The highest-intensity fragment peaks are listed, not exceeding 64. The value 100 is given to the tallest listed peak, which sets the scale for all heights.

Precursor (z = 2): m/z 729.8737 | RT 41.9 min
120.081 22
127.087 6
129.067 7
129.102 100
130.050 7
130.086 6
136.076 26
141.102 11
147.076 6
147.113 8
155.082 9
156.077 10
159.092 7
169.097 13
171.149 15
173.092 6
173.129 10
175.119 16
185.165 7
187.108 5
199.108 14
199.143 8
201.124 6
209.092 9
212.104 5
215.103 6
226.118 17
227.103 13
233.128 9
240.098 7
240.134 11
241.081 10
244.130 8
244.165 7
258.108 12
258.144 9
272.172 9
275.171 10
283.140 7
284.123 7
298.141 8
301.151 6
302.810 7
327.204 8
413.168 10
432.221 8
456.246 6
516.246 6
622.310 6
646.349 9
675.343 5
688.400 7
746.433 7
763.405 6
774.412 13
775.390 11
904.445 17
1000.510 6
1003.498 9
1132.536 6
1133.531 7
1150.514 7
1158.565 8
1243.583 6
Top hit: VVQEVEETLREQ (99%)
Modified residues: none
Formula: C61H103N17O24
Theoretical neutral mass: 1457.7362 Da
Error: -2.3 ppm
Intensity explained: 21%
Backbone bonds with an ion: 8 of 11
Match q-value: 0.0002
From protein: Triosephosphate isomerase (ALT_3967, A0AAN4PHN3)
Location: 274-285
Observed mass: 1457.733 Da
Peak labels:
147.076  y1
432.221  y3
646.349  y5
775.390  y6
904.445  y7
1003.498  y8
1132.536  y9
199.143  b2
327.204  b3
456.246  b4
129.067  y1-H2O
130.050  y1-NH3
258.108  y2-H2O
1243.583  y10-NH3
171.149  a2
1133.531  y9 13C

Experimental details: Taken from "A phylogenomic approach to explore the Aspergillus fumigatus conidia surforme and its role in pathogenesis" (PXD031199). Sample conditions: material: conidial surface peptides (trypsin shaving); medium: potato dextrose agar. enzyme=trypsin. The peptides were measured on Q Exactive HF.